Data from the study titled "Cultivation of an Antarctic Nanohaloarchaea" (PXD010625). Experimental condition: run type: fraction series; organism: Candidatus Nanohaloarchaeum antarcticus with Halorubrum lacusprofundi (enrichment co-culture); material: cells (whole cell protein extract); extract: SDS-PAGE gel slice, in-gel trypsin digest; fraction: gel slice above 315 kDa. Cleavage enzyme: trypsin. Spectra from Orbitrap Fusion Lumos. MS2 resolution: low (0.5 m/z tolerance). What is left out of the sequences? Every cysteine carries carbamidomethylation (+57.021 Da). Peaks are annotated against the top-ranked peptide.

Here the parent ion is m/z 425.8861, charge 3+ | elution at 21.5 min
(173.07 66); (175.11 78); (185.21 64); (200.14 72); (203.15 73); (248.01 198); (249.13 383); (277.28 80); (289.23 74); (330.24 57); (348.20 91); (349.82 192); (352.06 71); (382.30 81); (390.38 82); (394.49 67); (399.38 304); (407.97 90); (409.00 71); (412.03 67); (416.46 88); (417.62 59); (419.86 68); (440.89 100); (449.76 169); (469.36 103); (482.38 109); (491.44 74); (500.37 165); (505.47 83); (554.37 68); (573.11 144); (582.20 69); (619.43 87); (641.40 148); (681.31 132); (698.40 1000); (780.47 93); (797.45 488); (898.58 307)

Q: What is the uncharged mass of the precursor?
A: 1274.636 Da, i.e. (m/z − 1.00728) × 3.

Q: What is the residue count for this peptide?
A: Peptide length = 11 residues.

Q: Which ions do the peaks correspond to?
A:
175.11 → y1
249.13 → a2
277.28 → b2
289.23 → y2
349.82 → y6++
390.38 → y7-H2O++
399.38 → y7++
440.89 → y8-H2O++
449.76 → y8++
491.44 → y9-H2O++
500.37 → y9++
554.37 → y4
641.40 → y5
698.40 → y6
780.47 → y7-NH3
797.45 → y7
898.58 → y8

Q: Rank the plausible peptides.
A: IYTTVGSQHNR
Assignment confidence: 99%

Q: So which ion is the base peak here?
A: Ion: y6. m/z: 698.40. Corresponds to the last 6 residues (GSQHNR), charge 1+.

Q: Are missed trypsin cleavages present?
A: Missed sites: 0.

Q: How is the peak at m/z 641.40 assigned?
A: The peak at m/z 641.40 is y5: the last 5 residues (SQHNR), charge 1+.

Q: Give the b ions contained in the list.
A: b2.